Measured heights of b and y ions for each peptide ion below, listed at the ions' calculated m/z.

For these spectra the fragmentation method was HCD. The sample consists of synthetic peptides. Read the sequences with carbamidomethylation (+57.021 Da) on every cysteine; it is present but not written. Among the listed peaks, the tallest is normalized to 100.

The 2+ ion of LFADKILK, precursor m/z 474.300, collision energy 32
147.1128=20 y1
260.1969=14 y2
261.1598=30 b2
308.7050=1 y5^2+
332.1969=3 b3
344.2236=7 y6^2+
373.2809=13 y3
417.7578=38 y7^2+
447.2238=4 b4
501.3759=14 y4
575.3188=23 b5
616.4028=19 y5
687.4399=100 y6
801.4869=4 b7
834.5084=39 y7

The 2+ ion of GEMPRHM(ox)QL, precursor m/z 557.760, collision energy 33
132.1019=6 y1
187.0713=78 b2
260.1605=12 y2
318.1118=8 b3
354.6660=17 b6^2+
399.2080=44 y6^2+
407.1959=13 y3
428.1837=39 b7^2+
464.7282=42 y7^2+
492.2129=40 b8^2+
544.2548=10 y4
571.2657=29 b5
700.3559=8 y5
708.3246=57 b6
797.4087=100 y6
855.3600=29 b7
928.4492=20 y7

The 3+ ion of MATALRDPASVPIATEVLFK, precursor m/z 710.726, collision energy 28
147.1128=4 y1
203.0849=9 b2
294.1812=5 y2
304.1326=3 b3
375.1697=1 b4
407.2653=3 y3
428.7209=2 b8^2+
464.2395=4 b9^2+
488.2537=1 b5
506.3337=3 y4
507.7555=10 b10^2+
509.3026=100 y9^2+
557.2897=4 b11^2+
558.8368=3 y10^2+
605.8161=1 b12^2+
635.3763=2 y5
644.3549=2 b6
662.3581=1 b13^2+
736.4240=10 y6
759.3818=4 b7
807.4611=33 y7
812.9218=1 b16^2+
821.9618=1 y15^2+
878.5038=2 y16^2+
914.0223=1 y17^2+
920.5452=10 y8
927.4717=5 b9
964.5462=6 y18^2+
1000.0648=2 y19^2+
1014.5037=15 b10
1017.5979=62 y9
1113.5721=37 b11
1203.6984=1 y11

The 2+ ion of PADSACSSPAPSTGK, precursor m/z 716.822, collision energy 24
147.1128=4 y1
169.0972=26 b2
204.1343=18 y2
284.1241=46 b3
305.1819=12 y3
371.1561=25 b4
392.2140=7 y4
442.1932=38 b5
489.2667=100 y5
496.2293=1 y10^2+
560.3038=6 y6
575.2639=1 y12^2+
602.2239=22 b6
632.7773=5 y13^2+
657.3566=73 y7
668.2959=8 y14^2+
689.2559=17 b7
744.3887=37 y8
776.2880=25 b8
831.4207=44 y9
873.3407=2 b9
944.3778=43 b10
991.4513=56 y10
1041.4305=2 b11
1062.4884=20 y11
1128.4626=4 b12
1149.5205=20 y12
1229.5103=6 b13
1264.5474=33 y13
1286.5317=3 b14
1335.5845=11 y14